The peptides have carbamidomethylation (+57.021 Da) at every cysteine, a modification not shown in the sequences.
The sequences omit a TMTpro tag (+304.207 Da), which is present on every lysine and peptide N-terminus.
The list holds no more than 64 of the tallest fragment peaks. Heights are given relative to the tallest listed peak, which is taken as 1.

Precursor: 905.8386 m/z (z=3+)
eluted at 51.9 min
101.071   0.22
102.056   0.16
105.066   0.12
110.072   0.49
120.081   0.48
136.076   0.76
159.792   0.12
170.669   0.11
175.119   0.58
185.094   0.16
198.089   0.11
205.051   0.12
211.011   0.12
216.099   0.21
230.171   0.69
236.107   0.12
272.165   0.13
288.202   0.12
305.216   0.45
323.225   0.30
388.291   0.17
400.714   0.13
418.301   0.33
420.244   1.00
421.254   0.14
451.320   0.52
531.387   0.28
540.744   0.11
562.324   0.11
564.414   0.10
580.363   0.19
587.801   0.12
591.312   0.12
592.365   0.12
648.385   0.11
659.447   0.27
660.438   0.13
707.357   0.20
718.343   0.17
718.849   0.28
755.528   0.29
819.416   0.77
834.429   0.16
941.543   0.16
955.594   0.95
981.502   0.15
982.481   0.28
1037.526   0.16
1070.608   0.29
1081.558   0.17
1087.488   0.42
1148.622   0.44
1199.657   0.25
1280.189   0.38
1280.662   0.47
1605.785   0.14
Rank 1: DPTSESYKEDAELLLQIR (prob. 90%)
Modified residues: only the fixed ones | Molecular formula: C107[13C]14H197N25[15N]4O40 | Theoretical neutral mass: 2714.4624 Da | Mass error: +11.6 ppm | Matched intensity: 38% | Bonds covered: 9 of 17 | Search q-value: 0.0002 | Protein's organism: Mus musculus | Neutral mass: 2714.494 Da
Identified fragments: 175.119 = y1, 288.202 = y2, 755.528 = y6, 955.594 = y8, 1070.608 = y9, 1199.657 = y10, 941.543 = y13(2+), 1148.622 = y17(2+), 420.244 = b1, 834.429 = b5, 1037.526 = b13(2+), 101.071 = imm(Q), 102.056 = imm(E), 136.076 = imm(Y), 305.216 = intact tag

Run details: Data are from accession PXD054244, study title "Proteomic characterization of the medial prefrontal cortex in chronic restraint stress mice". Source organism: Mus musculus. Recorded for this sample: material: medial prefrontal cortex. The protein sample was treated with trypsin for digestion. Mass spectrometer: Orbitrap Fusion Lumos.